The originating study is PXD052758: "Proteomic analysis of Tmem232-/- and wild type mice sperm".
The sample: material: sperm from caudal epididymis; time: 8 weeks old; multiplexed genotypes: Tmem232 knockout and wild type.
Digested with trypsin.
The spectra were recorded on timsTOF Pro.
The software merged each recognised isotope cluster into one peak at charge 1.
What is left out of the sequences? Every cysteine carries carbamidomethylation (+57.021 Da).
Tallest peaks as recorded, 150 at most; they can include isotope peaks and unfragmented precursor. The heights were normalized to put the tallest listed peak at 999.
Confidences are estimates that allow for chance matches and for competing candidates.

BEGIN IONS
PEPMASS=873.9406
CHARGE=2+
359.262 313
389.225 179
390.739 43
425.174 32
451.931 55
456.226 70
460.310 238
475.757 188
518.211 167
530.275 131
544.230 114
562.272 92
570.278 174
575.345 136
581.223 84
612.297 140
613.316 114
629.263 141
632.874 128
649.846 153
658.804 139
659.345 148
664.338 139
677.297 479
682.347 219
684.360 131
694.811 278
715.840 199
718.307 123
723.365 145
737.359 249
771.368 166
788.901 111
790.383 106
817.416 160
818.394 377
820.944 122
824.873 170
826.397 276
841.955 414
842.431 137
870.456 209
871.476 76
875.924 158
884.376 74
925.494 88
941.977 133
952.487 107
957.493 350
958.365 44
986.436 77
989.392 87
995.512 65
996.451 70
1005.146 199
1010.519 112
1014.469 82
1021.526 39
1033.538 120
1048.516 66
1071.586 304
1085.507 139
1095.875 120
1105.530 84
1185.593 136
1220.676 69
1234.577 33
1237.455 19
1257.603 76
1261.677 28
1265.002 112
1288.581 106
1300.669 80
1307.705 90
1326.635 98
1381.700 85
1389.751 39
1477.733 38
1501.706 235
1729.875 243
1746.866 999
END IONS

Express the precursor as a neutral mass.
In daltons, 1745.867, from (m/z − 1.00728) × 2.

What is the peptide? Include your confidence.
{"LGMM[Oxidation]IDLSHASDTLVK": "90%", "LGM[Oxidation]MIDLSHASDTLVK": "10%"}
Too few site-determining ions to place the modification firmly.

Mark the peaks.
  359.262 y3+ +LVK
  460.310 y4+ +T
  575.345 y5+ +D
  870.456 y8+ +HAS
  957.493 y9+ +S
  1185.593 y11+ +DL
  649.846 y12++ +I
  723.365 y13++ +M[Oxidation]
  788.901 y14++ +M
  562.272 b5+
  677.297 b6+ +D
  790.383 b7+ +L
  1014.469 b9+ +SH
  1085.507 b10+ +A
  694.811 b13++ +SDT
  1501.706 b14+ +L
  996.451 b9-H2O+
  1746.866 precursor+

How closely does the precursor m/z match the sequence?
The computed m/z is 873.9419; the error is therefore -1.5 ppm.

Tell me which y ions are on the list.
y3, y4, y5, y8, y9, y11, y12, y13 and y14.

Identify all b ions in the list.
b5, b6, b7, b9, b10, b13 and b14.

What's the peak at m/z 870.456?
m/z 870.456 is y8+: the last 8 residues (HASDTLVK), charge 1+.